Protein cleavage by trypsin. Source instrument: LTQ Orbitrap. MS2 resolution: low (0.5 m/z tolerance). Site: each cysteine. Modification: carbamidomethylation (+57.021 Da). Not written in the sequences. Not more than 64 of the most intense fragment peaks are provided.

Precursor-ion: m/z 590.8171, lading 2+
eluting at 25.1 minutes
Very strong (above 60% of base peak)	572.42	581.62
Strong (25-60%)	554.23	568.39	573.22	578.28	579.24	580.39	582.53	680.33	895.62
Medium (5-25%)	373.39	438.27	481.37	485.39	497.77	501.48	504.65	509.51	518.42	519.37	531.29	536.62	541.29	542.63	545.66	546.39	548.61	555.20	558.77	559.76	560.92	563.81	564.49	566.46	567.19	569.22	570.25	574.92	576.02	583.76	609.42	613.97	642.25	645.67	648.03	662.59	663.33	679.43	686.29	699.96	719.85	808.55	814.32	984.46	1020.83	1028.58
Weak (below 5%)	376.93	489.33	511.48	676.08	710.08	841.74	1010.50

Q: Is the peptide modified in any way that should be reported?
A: Reportable modification: yes; a heavy SILAC label on K11.

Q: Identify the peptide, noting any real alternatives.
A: GEVSQAQNTLK(+6)
Confidence: high, 99%
Other possibilities: none

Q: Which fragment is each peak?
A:
y4	481.37
y5	609.42
y6	680.33
y7	808.55
y8	895.62
y9²⁺	497.77
b4	373.39
b5	501.48
b6	572.42
b8	814.32
b10	1028.58
y6-H2O	662.59
b6-H2O	554.23
b10-H2O	1010.50
prec-H2O²⁺	581.62

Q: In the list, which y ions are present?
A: y4, y5, y6, y7, y8 and y9.

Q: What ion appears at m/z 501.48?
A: m/z 501.48: b5, the first 5 residues (GEVSQ), charge 1+.